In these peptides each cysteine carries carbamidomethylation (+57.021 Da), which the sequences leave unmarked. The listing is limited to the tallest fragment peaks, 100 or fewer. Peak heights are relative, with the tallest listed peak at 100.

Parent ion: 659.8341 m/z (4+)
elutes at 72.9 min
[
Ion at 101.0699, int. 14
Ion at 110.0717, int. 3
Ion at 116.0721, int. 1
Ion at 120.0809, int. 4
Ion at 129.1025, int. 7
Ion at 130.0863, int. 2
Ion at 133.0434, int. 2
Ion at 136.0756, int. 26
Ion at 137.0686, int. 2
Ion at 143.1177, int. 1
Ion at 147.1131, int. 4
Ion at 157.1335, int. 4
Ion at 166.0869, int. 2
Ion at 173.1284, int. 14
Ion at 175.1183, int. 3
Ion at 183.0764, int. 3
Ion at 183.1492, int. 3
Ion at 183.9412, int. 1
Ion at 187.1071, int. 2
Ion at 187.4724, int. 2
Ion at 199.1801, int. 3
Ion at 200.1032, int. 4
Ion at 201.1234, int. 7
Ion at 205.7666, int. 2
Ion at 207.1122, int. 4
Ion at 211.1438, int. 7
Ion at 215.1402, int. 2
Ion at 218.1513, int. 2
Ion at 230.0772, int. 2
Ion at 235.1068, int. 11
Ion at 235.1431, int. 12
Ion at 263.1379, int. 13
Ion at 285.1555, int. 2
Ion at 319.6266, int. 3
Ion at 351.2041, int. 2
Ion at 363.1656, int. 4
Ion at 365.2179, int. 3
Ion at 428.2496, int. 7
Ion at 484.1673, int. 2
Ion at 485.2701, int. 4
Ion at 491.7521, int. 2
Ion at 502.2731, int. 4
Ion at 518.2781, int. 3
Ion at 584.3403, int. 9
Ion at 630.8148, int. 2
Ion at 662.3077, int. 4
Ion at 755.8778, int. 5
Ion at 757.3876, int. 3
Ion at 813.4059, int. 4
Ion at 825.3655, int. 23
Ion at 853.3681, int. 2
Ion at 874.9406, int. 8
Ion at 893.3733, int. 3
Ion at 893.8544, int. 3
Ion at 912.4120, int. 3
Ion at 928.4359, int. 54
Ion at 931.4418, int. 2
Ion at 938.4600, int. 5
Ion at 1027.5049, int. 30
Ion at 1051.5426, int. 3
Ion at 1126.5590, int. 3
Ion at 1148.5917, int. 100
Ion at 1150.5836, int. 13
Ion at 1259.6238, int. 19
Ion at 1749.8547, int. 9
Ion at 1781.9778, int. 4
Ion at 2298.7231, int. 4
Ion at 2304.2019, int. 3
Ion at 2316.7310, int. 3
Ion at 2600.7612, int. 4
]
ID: KGIEGVNDDVVYAQPLIYCHFAK (99%)
Monoisotopic mass: 2635.3105 Da
Backbone bonds with an ion: 16 of 22
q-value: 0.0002
Source protein: Male fertility factor kl5 (kl-5, Q5LJN5)
Protein positions: 2811-2833
Stretches of unproven order: K1-E4, N7-D8, Y12-Q14
Assignments: y9 (1148.5917) | b9 (928.4359) | b10 (1027.5049) | imm(Y) (136.0756) | y6 (825.3655) | y10-NH3 (1259.6238) | imm(Q) (101.0699) | int(VY) (263.1379) | int(VY-CO) (235.1431) | int(YA) (235.1068) | b6 (584.3403) | y1-H2O (129.1025) | int(PL) (211.1438) | y2-NH3 (201.1234) | b4 (428.2496) | y7 (938.4600) | y12 2+ (755.8778) | int(YAQ) (363.1656) | b5 (485.2701) | b8 (813.4059) | imm(F) (120.0809) | y5 (662.3077) | int(YA-CO) (207.1122) | y1 (147.1131) | y4 (502.2731) | int(AQ) (200.1032) | b11 (1126.5590) | int(PL-CO) (183.1492) | y8 (1051.5426) | imm(H) (110.0717) | y3 (365.2179) | y2 (218.1513) | imm(C(cam)) (133.0434) | int(ND) (230.0772) | y1-NH3 (130.0863)

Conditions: Source species: Drosophila melanogaster. Sample conditions: strain: w1118; material: sperm from seminal vesicles; time: 7 days old; medium: cornmeal medium. Digestion protease: trypsin. Measurements were performed with Q Exactive as the instrument.